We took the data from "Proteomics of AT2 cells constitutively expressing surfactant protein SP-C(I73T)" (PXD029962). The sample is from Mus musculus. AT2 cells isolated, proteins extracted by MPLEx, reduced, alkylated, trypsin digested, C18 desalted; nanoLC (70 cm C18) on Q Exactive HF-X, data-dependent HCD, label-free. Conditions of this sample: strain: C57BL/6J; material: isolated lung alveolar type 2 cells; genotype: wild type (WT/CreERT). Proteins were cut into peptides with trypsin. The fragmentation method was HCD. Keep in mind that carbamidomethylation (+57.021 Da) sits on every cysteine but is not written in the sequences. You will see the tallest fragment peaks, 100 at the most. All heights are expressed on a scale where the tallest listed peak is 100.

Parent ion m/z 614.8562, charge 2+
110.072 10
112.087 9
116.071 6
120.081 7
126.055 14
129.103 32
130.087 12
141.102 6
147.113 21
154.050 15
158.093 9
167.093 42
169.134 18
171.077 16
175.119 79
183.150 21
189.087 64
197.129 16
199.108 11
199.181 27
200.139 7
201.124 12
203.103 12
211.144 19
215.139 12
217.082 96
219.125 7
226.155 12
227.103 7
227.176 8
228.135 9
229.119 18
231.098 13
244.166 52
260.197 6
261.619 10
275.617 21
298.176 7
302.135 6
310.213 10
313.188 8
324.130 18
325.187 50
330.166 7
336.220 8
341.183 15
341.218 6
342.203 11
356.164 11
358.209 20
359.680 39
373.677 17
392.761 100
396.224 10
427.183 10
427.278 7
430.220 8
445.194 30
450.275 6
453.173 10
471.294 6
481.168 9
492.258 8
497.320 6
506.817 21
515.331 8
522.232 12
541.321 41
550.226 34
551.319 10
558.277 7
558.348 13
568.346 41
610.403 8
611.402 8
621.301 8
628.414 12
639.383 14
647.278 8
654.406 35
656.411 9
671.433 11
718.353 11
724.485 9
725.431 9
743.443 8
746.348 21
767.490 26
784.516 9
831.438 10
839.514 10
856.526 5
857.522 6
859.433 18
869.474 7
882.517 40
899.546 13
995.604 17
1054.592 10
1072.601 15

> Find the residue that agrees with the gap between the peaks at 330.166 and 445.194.
gap=115.028; residue=aspartate (D); residue mass=115.027

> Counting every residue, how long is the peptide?
10 residues.

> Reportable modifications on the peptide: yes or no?
None to report.

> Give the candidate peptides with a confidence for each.
SEIDLLNIRR - 0.99

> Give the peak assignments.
{"y6 2+": 392.761, "b2": 217.082, "y1": 175.119, "a2": 189.087, "y4-NH3": 541.321, "y7-NH3": 882.517, "y5-NH3": 654.406, "b4": 445.194, "y6-NH3": 767.490, "y8 2+": 506.817, "y8-NH3": 995.604, "y4": 558.348, "y7": 899.546, "int IDL": 342.203, "y5": 671.433, "b4-H2O": 427.183, "b9": 1054.592, "y6": 784.516, "imm. R-NH3": 112.087, "y1-NH3": 158.093, "y5 2+": 336.220, "b5": 558.277, "b3": 330.166, "y3-NH3": 427.278, "y7 2+": 450.275, "int LNIR": 497.320, "int LLN": 341.218}